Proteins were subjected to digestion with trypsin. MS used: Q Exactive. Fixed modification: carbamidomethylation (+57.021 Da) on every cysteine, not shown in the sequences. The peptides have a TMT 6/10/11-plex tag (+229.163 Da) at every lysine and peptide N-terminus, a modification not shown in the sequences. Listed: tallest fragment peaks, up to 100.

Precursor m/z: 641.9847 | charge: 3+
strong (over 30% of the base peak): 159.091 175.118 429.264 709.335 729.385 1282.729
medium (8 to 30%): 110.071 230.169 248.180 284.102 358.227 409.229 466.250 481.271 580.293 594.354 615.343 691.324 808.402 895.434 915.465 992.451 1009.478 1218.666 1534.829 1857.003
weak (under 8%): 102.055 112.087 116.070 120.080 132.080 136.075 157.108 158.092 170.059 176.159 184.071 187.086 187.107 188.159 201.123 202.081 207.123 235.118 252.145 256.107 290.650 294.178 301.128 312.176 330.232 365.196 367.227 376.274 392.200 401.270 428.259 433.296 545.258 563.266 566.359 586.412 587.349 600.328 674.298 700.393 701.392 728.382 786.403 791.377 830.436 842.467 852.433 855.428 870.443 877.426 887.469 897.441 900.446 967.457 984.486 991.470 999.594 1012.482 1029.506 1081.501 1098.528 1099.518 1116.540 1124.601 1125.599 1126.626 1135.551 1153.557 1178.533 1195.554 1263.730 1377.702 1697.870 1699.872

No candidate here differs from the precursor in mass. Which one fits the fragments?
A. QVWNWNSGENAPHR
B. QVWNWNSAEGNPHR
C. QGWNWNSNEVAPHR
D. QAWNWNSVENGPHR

(D)
For the b and y ions, the match counts are 4 for A, 7 for B, 4 for C and 18 for D.

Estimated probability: 0.99
Peak identities:
102.06: imm E
110.07: imm H
112.09: imm R-NH3
157.11: y(1)-H2O
158.09: y(1)-NH3
159.09: imm W
175.12: y(1)
184.07: int NS-H2O
187.11: int SV
202.08: int NS
207.12: int PH-CO
230.17: tag ion
235.12: int PH
290.65: y(5)++
301.13: int WN
312.18: y(2)
330.23: a(1)
358.23: b(1)
392.20: y(3)-NH3
401.27: a(2)
409.23: y(3)
429.26: b(2)
466.25: y(4)
563.27: y(5)-NH3
580.29: y(5)
587.35: a(3)
615.34: b(3)
691.32: y(6)-H2O
701.39: a(4)
709.34: y(6)
729.39: b(4)
791.38: y(7)-NH3
808.40: y(7)
877.43: y(8)-H2O
887.47: a(5)
895.43: y(8)
915.47: b(5)
991.47: y(9)-H2O
992.45: y(9)-NH3
1009.48: y(9)
1012.48: b(6)-NH3
1029.51: b(6)
1098.53: b(7)-H2O
1099.52: b(7)-NH3
1116.54: b(7)
1178.53: y(10)-NH3
1195.55: y(10)